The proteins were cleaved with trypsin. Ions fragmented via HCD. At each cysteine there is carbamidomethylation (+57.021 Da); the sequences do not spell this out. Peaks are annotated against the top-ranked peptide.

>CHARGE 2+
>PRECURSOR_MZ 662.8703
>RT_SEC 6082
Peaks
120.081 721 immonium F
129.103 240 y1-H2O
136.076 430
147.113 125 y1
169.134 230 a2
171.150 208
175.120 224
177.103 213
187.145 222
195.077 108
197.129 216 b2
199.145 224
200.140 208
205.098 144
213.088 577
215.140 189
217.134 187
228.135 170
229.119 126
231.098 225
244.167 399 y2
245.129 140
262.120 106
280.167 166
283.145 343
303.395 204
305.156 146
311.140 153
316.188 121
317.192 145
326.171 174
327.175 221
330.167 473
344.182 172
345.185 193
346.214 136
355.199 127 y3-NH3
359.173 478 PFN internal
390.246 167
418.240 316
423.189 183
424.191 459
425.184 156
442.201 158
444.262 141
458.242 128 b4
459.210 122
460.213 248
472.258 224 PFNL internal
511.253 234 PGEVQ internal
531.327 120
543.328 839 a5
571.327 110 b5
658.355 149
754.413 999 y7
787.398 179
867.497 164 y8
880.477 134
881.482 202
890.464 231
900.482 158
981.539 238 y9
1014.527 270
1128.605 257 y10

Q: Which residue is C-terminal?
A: Lysine (K)

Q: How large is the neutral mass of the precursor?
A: The calculation (m/z − 1.00728) × 2 returns 1323.726 Da.

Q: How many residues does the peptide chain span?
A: 12 residues in total.

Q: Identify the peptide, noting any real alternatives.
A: VPFNLPGEVQPK
Probability: 99%
Close rivals: n/a